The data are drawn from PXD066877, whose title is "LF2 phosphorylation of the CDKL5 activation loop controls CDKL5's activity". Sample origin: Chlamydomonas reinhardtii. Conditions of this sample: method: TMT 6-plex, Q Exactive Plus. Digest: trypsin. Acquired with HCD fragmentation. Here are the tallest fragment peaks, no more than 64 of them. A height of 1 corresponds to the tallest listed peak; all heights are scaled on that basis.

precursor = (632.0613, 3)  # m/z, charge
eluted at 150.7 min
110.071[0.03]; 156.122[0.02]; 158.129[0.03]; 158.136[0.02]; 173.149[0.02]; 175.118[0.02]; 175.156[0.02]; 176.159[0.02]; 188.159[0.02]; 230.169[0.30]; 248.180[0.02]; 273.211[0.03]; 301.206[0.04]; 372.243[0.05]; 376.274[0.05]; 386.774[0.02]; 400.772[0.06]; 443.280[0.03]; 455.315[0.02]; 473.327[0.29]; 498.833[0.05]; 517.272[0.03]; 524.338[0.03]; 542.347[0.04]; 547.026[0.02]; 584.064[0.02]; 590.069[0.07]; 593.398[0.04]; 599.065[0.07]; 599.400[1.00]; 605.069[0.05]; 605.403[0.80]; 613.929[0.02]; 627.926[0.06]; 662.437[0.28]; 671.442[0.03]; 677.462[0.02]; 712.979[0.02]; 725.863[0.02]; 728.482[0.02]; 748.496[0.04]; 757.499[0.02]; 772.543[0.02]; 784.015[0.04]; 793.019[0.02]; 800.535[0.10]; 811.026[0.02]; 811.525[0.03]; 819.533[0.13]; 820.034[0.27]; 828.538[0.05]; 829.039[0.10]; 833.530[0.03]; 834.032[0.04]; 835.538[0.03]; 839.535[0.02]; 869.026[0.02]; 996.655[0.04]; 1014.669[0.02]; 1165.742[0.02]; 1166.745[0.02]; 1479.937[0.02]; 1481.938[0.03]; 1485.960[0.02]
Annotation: 230.169 is whole tag; 273.211 is a1; 301.206 is b1; 372.243 is b2; 376.274 is y1; 400.772 is b4^2; 443.280 is b3; 455.315 is y2-H2O; 473.327 is y2; 498.833 is y5-H3PO4^2; 542.347 is y3-H3PO4; 599.400 is precursor-H3PO4^3; 627.926 is b6^2; 662.437 is b7-H3PO4^2; 677.462 is y6-H3PO4^2; 712.979 is y7-H3PO4^2; 748.496 is y8-H3PO4^2; 772.543 is a4; 800.535 is b4; 996.655 is y5-H3PO4
Rank 1: [TMT6plex]-AAAK[TMT6plex]PK[TMT6plex]S[Phospho]PK[TMT6plex] (very strong, 99%)
PTMs: a TMT 6/10/11-plex tag on the N-terminus, a TMT 6/10/11-plex tag on K4, a TMT 6/10/11-plex tag on K6, phosphorylation on S7 and a TMT 6/10/11-plex tag on K9
Chemical formula: C72[13C]16H153N16[15N]4O22P
Precursor mass error: -0.2 ppm
Explained intensity: 51%
Protein's organism: Chlamydomonas reinhardtii
Residues the ladder does not order: P5-K6